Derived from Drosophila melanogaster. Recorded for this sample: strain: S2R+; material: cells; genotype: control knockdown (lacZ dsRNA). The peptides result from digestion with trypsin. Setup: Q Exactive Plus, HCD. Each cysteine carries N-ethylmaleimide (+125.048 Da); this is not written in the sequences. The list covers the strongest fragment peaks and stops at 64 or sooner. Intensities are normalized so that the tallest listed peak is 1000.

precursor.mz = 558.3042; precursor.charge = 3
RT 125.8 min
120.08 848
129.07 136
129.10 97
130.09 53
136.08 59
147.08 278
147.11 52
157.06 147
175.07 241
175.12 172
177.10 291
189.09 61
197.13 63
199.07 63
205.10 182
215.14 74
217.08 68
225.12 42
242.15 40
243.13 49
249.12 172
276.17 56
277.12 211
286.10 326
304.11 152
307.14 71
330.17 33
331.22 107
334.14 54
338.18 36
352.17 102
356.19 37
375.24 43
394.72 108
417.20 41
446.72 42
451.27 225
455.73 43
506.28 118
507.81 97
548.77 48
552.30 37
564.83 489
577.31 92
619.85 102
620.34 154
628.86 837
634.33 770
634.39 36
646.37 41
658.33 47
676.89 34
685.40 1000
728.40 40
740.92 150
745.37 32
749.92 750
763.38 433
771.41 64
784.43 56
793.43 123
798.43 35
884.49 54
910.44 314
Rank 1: SSELQNIILTNERR
P(correct): 99%
Calculated monoisotopic mass: 1671.8904 Da; Mass error: +0.2 ppm; Share of listed intensity explained: 59%; Backbone bonds with an ion: 11 of 13; Neutral mass: 1671.891 Da; Order taken from the database: T10-E12
Interpreted peaks: {"175.12": "y1", "331.22": "y2", "338.18": "y5++", "394.72": "y6++", "451.27": "y7++", "507.81": "y8++", "564.83": "y9++", "628.86": "y10++", "685.40": "y11++", "749.92": "y12++", "793.43": "y13++", "175.07": "b2", "304.11": "b3", "417.20": "b4", "658.33": "y5-NH3", "771.41": "y6-NH3", "884.49": "y7-NH3", "619.85": "y10-H2O++", "620.34": "y10-NH3++", "676.89": "y11-NH3++", "740.92": "y12-H2O++", "784.43": "y13-H2O++", "157.06": "b2-H2O", "286.10": "b3-H2O", "147.08": "a2", "552.30": "precursor-H2O+++", "189.09": "int SE-CO", "197.13": "int LT-H2O", "199.07": "int SE-H2O", "215.14": "int LT", "217.08": "int SE", "225.12": "int EL-H2O", "242.15": "int LQ", "243.13": "int EL", "330.17": "int SEL", "356.19": "int LQN"}
Further peaks fit a co-eluting peptide: GFFEGAMVTR/2 at m/z 557.77, with b2 205.10, y2 276.17, b3 352.17, y3 375.24, y4 506.28, y5 577.31, y6 634.33, y7 763.38, y8 910.44